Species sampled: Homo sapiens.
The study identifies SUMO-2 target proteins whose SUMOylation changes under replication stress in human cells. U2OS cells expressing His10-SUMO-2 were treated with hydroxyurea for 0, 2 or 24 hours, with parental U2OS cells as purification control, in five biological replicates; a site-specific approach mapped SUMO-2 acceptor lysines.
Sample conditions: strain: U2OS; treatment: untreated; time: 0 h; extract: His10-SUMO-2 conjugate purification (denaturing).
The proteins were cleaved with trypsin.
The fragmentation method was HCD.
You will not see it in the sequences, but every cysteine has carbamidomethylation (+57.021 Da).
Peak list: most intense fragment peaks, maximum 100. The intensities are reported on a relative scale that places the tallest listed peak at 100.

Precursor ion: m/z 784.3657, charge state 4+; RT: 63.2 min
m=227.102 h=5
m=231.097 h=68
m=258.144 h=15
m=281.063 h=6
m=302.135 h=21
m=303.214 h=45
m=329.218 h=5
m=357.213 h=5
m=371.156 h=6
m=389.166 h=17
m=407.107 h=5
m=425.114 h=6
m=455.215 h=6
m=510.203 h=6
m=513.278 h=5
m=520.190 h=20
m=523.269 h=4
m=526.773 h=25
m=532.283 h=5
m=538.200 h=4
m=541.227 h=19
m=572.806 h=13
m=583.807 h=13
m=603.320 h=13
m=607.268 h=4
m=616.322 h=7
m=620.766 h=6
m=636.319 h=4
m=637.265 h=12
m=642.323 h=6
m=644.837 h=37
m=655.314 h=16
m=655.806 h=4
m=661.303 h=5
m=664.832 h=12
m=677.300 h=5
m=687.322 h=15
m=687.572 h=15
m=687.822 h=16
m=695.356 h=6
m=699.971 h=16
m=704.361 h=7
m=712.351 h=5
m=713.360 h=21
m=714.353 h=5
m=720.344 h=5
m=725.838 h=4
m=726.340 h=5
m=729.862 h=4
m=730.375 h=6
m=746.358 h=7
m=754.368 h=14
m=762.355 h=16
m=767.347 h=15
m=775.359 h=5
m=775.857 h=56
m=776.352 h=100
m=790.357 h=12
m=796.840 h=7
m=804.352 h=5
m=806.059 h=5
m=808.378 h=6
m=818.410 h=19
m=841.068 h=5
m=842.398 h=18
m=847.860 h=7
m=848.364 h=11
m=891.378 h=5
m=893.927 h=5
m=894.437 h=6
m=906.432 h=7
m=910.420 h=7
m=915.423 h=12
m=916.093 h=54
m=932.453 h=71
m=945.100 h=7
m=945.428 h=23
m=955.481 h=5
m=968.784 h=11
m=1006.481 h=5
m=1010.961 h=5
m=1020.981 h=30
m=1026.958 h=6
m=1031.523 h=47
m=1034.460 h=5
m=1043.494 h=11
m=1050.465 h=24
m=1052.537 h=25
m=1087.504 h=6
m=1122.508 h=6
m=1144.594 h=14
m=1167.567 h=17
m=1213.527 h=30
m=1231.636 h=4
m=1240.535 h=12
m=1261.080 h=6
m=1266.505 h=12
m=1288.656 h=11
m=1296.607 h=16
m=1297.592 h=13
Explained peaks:
ion	m/z
b2	231.097
y25+++	916.093
y9	1052.537
y9++	526.773
y6	713.360
b3	302.135
y7	842.398
b4	389.166
y10	1167.567
y11	1296.607
y19++	1043.494
y27+++	968.784
y26+++	945.100
y6-H2O	695.356
int. PIED	455.215
y5	642.323
b4-H2O	371.156
y8	955.481
y4	513.278
Sequence: TEASPESM(ox)LSPSHGSNPIEDPLEAETQHK (high)
Chemical formula: C130H204N36O52S
Monoisotopic mass: 3133.4146 Da
Precursor mass error: +6.1 ppm
Explained intensity: 24%
Bond coverage: 12 of 28
Protein: Bromodomain-containing protein 8 (BRD8, Q9H0E9)
Location: 576-604
Taxon: Homo sapiens
Precursor neutral mass: 3133.434 Da
Order taken from the database: T1-E2, P5-S10, P11-I18, T26-K29